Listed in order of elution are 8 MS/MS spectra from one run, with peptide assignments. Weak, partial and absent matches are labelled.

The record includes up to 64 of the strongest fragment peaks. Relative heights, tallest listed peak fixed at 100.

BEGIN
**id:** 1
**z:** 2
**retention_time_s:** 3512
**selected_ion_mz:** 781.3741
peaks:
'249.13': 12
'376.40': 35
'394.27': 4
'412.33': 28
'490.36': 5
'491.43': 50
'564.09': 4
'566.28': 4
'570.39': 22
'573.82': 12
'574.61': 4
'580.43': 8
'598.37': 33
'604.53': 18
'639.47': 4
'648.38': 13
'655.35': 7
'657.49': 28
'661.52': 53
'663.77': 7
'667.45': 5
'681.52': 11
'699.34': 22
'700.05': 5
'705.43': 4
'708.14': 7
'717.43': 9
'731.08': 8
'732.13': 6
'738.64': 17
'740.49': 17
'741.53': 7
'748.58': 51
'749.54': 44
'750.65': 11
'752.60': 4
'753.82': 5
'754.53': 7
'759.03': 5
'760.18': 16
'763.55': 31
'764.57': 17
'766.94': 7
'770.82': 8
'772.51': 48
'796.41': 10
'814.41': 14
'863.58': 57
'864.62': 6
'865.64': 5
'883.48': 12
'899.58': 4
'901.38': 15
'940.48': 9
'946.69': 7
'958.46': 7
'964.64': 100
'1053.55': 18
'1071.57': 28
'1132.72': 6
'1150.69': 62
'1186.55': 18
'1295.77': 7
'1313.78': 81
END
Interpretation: TM[+15.9949]YWTDSGLDK[+229.1629]
Match probability: 0.99
Peak identities: y1 +K[+229.1629] at 376.40, y2 +D at 491.43, y3 +L at 604.53, y4 +G at 661.52, y5 +S at 748.58, y6 +D at 863.58, y7 +T at 964.64, y8 +W at 1150.69, y9 +Y at 1313.78, y9++ at 657.49, y10++ +M[+15.9949] at 731.08, b2 +TM[+15.9949] at 249.13, b3 +Y at 412.33, b4 +W at 598.37, b5 +T at 699.34, b6 +D at 814.41, b7 +S at 901.38, b8 +G at 958.46, b9 +L at 1071.57, b10 +D at 1186.55, y7-H2O at 946.69, y8-H2O at 1132.72, y9-H2O at 1295.77, b3-H2O at 394.27, b4-H2O at 580.43, b6-H2O at 796.41, b7-H2O at 883.48, b8-H2O at 940.48, b9-H2O at 1053.55, a4 at 570.39, precursor-H2O++ at 772.51, y6 M+1 at 864.62

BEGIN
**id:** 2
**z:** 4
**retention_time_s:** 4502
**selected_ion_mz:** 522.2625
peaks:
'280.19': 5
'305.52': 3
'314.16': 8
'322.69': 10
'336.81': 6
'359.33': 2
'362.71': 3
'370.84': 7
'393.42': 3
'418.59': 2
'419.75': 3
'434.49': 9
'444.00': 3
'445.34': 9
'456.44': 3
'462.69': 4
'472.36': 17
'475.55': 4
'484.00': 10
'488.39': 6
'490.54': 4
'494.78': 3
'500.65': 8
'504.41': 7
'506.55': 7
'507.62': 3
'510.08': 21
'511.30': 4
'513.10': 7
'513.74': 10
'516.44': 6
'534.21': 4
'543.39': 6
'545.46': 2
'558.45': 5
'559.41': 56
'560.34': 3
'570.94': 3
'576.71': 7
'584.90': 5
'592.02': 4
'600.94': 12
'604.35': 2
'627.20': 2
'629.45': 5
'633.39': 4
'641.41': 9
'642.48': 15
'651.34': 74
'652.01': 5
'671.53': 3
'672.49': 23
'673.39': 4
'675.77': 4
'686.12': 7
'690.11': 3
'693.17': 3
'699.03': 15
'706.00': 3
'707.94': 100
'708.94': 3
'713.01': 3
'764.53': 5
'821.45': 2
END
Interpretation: unassigned

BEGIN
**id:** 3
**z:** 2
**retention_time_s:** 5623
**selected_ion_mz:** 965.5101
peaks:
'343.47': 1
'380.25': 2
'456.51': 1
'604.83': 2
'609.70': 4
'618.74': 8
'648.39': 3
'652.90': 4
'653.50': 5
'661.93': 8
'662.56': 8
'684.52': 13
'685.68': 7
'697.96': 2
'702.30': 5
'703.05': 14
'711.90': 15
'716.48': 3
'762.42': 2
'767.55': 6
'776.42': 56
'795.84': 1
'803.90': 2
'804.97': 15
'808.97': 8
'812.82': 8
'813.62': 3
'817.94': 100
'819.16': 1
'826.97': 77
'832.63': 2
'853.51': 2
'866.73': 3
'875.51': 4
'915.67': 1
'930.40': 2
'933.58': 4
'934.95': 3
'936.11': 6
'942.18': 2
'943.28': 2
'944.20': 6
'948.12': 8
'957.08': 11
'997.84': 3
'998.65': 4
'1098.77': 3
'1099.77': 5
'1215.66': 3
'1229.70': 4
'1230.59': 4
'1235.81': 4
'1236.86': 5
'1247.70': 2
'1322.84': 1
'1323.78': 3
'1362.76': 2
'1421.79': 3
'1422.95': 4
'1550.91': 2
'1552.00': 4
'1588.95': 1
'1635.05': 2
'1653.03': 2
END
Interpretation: [+229.1629]-ILLDQGQTHSVETPY
Match probability: 0.99
Peak identities: y3 +TPY at 380.25, y8 at 933.58, b4 at 684.52, b7 +QGQ at 997.84, b8 +T at 1098.77, b9 +H at 1235.81, b10++ +S at 661.93, b11 +V at 1421.79, b12 +E at 1550.91, b12++ at 776.42, b13-NH3 at 1635.05, b4 M+1 at 685.68

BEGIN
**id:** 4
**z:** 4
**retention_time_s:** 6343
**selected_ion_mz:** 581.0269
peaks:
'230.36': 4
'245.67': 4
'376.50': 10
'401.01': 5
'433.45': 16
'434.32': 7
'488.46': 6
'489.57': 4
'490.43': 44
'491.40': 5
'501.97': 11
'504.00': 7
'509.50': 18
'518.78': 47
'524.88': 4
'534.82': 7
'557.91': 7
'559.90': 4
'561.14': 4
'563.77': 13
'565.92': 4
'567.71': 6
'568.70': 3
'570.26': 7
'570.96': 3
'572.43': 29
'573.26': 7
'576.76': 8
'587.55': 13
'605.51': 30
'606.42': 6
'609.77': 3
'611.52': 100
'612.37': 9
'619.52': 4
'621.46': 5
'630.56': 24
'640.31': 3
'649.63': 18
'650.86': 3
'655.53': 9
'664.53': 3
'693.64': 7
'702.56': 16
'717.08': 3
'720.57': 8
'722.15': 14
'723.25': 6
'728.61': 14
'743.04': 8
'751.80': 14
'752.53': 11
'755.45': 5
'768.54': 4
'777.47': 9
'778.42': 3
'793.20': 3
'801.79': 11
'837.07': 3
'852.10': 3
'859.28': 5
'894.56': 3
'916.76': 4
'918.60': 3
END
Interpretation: [+229.1629]-EEMTVVWNAPEYDGGK[+229.1629] with a calcium ion in place of two protons (+37.947 Da); the site is not settled
Match probability: 0.90
Peak identities: y1 +K[+229.1629] at 376.50, y2 +G at 433.45, y3 +G at 490.43, y4 +D at 605.51, y5 +Y at 768.54, y11++ at 751.80, y12++ +V at 801.79, y13++ +T at 852.10, b2 +[+229.1629]-EE at 488.46, b3 +M at 619.52, b4 +T at 720.57, b6 +VV at 918.60, b11++ at 777.47, y4-H2O at 587.55, y10++ or b4-H2O at 702.56, precursor-H2O++++ at 576.76, y3 M+1 at 491.40, y4 M+1 at 606.42

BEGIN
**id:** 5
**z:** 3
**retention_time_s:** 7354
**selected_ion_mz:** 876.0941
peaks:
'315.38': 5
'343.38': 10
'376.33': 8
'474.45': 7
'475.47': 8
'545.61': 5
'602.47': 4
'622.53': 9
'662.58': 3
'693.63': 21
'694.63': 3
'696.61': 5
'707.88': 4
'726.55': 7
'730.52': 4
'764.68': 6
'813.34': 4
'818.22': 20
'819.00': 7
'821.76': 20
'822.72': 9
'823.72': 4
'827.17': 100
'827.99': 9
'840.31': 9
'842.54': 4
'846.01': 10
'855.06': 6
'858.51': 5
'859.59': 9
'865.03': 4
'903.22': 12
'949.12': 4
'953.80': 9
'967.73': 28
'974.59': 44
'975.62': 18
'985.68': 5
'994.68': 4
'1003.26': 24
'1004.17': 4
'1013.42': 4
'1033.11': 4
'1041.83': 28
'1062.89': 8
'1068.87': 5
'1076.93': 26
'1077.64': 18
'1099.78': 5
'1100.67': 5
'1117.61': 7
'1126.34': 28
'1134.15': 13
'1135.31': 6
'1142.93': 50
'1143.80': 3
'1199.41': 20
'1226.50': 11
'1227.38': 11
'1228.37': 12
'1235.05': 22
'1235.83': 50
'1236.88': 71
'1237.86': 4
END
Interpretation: unassigned

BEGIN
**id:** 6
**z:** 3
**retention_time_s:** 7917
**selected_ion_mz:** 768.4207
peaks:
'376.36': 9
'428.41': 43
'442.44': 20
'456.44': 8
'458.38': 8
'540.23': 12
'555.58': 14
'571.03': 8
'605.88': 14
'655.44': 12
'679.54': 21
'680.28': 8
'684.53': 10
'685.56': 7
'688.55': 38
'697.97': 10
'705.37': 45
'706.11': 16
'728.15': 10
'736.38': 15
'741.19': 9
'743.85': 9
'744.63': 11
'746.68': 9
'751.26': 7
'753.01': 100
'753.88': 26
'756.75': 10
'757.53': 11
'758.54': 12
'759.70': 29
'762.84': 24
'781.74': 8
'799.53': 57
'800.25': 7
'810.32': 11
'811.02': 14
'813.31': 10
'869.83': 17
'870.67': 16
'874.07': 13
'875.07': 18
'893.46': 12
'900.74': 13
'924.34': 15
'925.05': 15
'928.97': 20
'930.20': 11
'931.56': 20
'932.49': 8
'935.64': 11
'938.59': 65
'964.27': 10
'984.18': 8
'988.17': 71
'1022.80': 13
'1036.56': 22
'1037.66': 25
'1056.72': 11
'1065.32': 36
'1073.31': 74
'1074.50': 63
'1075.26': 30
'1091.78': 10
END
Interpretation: unidentified

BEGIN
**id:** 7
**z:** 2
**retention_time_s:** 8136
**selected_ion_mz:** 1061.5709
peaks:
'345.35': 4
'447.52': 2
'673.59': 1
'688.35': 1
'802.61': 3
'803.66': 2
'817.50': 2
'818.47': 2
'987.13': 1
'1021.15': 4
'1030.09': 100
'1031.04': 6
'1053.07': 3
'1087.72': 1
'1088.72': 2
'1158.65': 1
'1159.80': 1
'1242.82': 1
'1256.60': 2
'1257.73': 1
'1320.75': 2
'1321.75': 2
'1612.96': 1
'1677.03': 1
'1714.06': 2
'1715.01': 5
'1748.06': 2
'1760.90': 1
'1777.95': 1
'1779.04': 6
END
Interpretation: [+229.1629]-N[+0.9840]LTEEM[+15.9949]AGLDEIIAK[+229.1629]
Match probability: 0.90
Peak identities: y2 +AK[+229.1629] at 447.52, y4 +II at 673.59, y5 +E at 802.61, b1 +[+229.1629]-N[+0.9840] at 345.35, b5 at 817.50, b10 at 1320.75, y5 M+1 at 803.66, b5 M+1 at 818.47

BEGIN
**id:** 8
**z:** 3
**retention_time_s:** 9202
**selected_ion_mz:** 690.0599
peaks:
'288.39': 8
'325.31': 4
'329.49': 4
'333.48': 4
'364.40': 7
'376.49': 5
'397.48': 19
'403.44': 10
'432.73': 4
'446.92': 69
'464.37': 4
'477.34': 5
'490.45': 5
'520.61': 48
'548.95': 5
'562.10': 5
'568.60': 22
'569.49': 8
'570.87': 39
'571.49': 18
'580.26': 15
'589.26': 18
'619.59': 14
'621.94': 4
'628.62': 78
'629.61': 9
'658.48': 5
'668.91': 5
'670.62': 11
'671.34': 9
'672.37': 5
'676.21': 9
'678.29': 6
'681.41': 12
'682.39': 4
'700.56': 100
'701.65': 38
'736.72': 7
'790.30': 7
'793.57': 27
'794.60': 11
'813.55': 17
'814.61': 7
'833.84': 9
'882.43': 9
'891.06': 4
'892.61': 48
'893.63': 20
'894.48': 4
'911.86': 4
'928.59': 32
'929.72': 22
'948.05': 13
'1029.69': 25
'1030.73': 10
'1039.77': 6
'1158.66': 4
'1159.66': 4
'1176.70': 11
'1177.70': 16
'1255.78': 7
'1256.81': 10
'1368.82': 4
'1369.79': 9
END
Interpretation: [+229.1629]-VAPAPAGVFTDIPISN[+0.9840]IR
Match probability: 0.95
Peak identities: y2 +IR at 288.39, y3 +N[+0.9840] at 403.44, y4 +S at 490.45, y6 +PI at 700.56, y7 +I at 813.55, y8 +D at 928.59, y9 +T at 1029.69, y10 +F at 1176.70, y10++ at 589.26, b7 at 793.57, b7++ at 397.48, b8 +V at 892.61, b8++ at 446.92, b9 +F at 1039.77, b9++ at 520.61, b10++ +T at 570.87, b11 +D at 1255.78, b11++ at 628.62, b12 +I at 1368.82, b15++ +PIS at 833.84, b16++ +N[+0.9840] at 891.06, y10-H2O at 1158.66, y10-NH3 at 1159.66, b10-H2O++ at 562.10, b11-H2O++ at 619.59, b12-H2O++ at 676.21, y6 M+1 at 701.65, b7 M+1 at 794.60, y7 M+1 at 814.61, b8 M+1 at 893.63, y8 M+1 at 929.72, y9 M+1 at 1030.73

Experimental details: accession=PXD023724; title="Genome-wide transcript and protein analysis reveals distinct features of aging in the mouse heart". The sample comes from Mus musculus. Whole hearts lysed in SDS buffer, reduced/alkylated, methanol/chloroform precipitated, Lys-C/trypsin digested, TMT 10-plex labelled, basic reversed-phase fractionated into 24 fractions, LC-MS/MS on Orbitrap Fusion. The sample: strain: Diversity Outbred; material: heart; mixed in run: 10 mice of ages 6, 12 and 18 months, both sexes. The peptides result from digestion with trypsin. Acquisition details: instrument Orbitrap Fusion, fragmentation CID. Fragment masses are of low resolution, good to about 0.5 m/z.